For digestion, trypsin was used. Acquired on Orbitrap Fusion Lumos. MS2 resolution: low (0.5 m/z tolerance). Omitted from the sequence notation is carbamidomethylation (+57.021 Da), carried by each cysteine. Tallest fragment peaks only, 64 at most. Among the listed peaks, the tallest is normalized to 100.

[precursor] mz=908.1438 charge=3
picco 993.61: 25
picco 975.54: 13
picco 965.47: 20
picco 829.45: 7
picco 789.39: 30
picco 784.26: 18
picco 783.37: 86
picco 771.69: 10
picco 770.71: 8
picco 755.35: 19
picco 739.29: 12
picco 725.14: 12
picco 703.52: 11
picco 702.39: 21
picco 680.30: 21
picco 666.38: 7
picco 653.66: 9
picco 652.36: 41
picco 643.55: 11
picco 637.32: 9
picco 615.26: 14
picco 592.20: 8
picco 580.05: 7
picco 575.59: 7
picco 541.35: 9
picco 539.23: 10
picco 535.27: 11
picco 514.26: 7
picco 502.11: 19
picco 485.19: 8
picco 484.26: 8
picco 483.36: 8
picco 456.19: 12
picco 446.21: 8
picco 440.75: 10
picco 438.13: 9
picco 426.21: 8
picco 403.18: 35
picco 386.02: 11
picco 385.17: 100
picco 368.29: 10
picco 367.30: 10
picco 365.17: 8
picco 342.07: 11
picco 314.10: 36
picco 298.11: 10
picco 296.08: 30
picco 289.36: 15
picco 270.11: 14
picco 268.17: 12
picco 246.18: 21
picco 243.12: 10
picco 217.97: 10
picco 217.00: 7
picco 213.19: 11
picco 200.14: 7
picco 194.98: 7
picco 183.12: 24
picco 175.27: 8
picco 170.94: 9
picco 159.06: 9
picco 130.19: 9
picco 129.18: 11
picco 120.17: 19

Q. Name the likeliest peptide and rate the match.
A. RLDPGLMPLPDTAAGLEWSSLVNAAK
Reliability: high, 99%

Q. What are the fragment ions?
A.
385.17 → b3
783.37 → b7
652.36 → b6
403.18 → y4
789.39 → y8
993.61 → b9
680.30 → b13-H2O^2
702.39 → y7
755.35 → a7
502.11 → y5
784.26 → b7 isotope
615.26 → y6
270.11 → b2
975.54 → y9 or b9-H2O
725.14 → b14^2
703.52 → y7 isotope
386.02 → b3 isotope
539.23 → b5
217.97 → y2
440.75 → b8^2
159.06 → immonium W
485.19 → y5-NH3
200.14 → y2-H2O

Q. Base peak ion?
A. m/z 385.17, ion b3, the first 3 residues (RLD), charge 1+.

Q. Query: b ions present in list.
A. b2, b3, b5, b6, b7, b8, b9 and b14.